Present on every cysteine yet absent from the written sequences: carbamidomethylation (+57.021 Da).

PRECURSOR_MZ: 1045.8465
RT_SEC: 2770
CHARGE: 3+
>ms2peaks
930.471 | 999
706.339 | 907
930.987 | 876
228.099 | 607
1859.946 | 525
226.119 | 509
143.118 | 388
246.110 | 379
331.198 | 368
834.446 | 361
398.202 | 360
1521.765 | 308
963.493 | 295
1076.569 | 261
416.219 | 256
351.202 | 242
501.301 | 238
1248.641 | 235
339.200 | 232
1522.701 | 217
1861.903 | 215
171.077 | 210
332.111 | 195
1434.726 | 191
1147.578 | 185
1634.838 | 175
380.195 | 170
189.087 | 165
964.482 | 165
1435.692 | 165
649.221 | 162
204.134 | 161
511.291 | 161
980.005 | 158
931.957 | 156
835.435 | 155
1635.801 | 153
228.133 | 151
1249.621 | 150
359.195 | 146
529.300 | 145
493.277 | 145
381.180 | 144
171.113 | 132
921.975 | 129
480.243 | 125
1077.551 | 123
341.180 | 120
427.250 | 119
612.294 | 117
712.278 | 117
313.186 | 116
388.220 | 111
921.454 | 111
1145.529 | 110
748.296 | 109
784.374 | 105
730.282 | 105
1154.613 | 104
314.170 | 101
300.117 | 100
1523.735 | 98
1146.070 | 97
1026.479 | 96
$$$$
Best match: STGIGISTESEDVPQLSGETAIEKPEEFGK
Match confidence: 99%
Modified residues: none; Monoisotopic mass: 3134.5143 Da; Matched intensity: 67%; Cleavages seen: 19 of 29; Protein's organism: Homo sapiens; Observed mass: 3134.518 Da
Identified fragments: y17^2 = 930.471, y6 = 706.339, b3-H2O = 228.099, y17 = 1859.946, internal PQ = 226.119, internal GI-CO = 143.118, b3 = 246.110, a4 = 331.198, y7 = 834.446, b5-H2O = 398.202, y14 = 1521.765, y8 = 963.493, y9 = 1076.569, b5 = 416.219, y3 = 351.202, y11 = 1248.641, b2-H2O = 171.077, internal SED = 332.111, y13 = 1434.726, y10 = 1147.578, y15 = 1634.838, b2 = 189.087, y2 = 204.134, b6-H2O = 511.291, y18^2 = 980.005, internal GIG = 228.133, b4 = 359.195, b6 = 529.300, internal GI = 171.113, y17-NH3^2 = 921.975, y4 = 480.243, b4-H2O = 341.180, a5 = 388.220, y17-H2O^2 = 921.454, internal AIE = 314.170

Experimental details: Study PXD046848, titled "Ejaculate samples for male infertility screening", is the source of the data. The sample was prepared from Homo sapiens. Sample details: material: spermatozoa; clinical group: healthy normozoospermic fertile. Digestion: trypsin. Acquisition was done on Q Exactive HF.